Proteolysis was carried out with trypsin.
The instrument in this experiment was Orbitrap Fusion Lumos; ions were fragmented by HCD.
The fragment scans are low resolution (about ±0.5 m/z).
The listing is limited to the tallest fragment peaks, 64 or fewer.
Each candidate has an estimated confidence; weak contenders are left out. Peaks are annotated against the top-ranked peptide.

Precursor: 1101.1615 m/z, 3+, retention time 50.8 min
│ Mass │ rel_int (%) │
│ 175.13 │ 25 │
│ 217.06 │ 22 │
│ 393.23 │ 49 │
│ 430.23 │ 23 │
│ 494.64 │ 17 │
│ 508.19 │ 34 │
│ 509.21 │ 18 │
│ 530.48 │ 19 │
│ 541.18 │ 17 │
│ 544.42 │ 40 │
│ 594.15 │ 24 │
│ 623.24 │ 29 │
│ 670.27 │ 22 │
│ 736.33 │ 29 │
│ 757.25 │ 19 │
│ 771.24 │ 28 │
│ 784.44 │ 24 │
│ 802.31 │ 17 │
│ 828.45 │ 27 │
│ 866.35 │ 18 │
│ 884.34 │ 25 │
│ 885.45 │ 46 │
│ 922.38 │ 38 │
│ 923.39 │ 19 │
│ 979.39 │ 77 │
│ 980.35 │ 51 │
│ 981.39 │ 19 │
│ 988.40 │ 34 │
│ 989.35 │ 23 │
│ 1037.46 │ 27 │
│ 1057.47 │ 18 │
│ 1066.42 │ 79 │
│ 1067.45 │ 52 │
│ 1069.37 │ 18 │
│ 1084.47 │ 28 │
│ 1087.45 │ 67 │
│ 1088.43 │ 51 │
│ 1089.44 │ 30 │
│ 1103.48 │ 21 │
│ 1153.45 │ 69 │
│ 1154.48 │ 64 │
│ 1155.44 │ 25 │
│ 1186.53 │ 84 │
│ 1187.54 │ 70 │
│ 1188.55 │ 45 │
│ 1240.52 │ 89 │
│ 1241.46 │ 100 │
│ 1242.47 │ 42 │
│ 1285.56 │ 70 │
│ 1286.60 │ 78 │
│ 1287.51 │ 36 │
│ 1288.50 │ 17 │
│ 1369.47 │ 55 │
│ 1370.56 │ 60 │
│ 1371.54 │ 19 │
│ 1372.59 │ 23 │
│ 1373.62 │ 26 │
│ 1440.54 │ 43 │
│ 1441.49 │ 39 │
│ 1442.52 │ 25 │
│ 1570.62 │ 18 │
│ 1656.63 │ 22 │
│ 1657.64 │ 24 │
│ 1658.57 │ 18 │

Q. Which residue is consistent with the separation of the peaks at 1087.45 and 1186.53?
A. The residue mass of valine (V) is 99.07, which matches the gap of 99.08.

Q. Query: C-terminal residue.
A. Arginine (R).

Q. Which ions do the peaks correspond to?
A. 175.13 y1, 393.23 y3, 508.19 y4, 623.24 y5, 736.33 y6, 922.38 y8, 979.39 y9, 1066.42 y10, 1153.45 y11, 1240.52 y12, 1369.47 y13, 1440.54 y14, 1656.63 y16, 670.27 b6, 757.25 b7, 828.45 b8, 988.40 b9, 494.64 b9^2+, 1087.45 b10, 544.42 b10^2+, 1186.53 b11, 1285.56 b12, 1372.59 b13, 884.34 y17-18^2+, 1069.37 b10-18, 923.39 y8 13C, 980.35 y9 13C, 989.35 b9 13C, 1067.45 y10 13C, 1088.43 b10 13C, 1187.54 b11 13C, 1441.49 y14 13C, 1657.64 y16 13C

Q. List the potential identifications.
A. {"FGQVTHSAC(cam)VVVSGSESEAESSSGGELDDAFR": "99%"}

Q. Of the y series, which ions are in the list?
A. y1, y3, y4, y5, y6, y8, y9, y10, y11, y12, y13, y14 and y16.

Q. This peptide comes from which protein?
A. Obscurin (OBSCN, Q5VST9), residues 4977 to 5008.